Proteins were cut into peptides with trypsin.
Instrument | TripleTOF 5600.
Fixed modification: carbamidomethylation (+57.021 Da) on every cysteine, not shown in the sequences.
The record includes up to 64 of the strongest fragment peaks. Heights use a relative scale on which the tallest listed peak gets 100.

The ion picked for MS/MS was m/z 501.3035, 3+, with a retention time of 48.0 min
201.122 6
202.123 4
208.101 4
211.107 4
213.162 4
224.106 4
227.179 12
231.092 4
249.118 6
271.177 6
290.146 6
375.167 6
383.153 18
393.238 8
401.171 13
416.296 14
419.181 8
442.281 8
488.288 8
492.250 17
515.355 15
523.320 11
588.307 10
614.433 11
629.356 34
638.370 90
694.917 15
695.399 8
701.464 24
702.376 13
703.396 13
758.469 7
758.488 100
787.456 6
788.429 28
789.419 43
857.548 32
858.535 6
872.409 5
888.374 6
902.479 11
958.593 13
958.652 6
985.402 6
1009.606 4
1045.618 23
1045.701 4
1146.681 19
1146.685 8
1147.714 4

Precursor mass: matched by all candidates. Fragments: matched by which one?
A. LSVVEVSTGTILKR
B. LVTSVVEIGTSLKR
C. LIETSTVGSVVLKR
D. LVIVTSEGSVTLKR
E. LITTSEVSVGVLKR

C

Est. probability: 99%
Annotated peaks:
- 758.488: y7
- 638.370: y12++
- 629.356: y12-H2O++
- 857.548: y8
- 701.464: y6
- 1045.618: y10
- 694.917: y13++
- 416.296: y3
- 958.593: y9
- 227.179: b2
- 523.320: y10++
- 614.433: y5
- 1146.685: y11
- 201.122: internal-TV